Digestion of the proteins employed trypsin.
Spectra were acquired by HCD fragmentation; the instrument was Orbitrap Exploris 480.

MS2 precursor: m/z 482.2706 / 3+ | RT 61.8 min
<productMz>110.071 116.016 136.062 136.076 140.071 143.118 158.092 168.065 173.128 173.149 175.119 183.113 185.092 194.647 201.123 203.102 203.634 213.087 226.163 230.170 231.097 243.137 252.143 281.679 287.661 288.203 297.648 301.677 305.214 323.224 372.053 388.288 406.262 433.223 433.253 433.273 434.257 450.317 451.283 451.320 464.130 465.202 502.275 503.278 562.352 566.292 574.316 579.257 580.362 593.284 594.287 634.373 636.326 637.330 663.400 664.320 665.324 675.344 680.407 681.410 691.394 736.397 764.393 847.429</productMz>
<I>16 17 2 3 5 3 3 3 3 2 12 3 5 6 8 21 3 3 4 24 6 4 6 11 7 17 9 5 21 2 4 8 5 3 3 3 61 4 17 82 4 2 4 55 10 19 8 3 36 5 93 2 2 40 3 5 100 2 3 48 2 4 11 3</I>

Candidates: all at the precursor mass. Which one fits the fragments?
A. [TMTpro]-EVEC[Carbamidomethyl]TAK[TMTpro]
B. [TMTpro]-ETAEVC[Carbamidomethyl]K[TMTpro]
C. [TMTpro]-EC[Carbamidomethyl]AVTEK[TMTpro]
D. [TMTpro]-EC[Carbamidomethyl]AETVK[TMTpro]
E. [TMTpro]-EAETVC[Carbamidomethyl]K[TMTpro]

[TMTpro]-EC[Carbamidomethyl]AVTEK[TMTpro], option C. How many b and y ions does each candidate match? 3 for A, 3 for B, 8 for C, 5 for D and 3 for E.

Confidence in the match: 99%
Matched peaks:
665.324 b3
594.287 b2
451.320 y1
434.257 b1
681.410 y3
637.330 a3
580.362 y2
203.102 int TE-CO
305.214 cleaved tag
566.292 a2
281.679 y2-H2O^2
764.393 b4
562.352 y2-H2O
201.123 int VT
231.097 int TE
406.262 a1
736.397 a4
226.163 y1^2
183.113 int VT-H2O
173.128 int VT-CO
663.400 y3-H2O
847.429 b5-H2O
213.087 int TE-H2O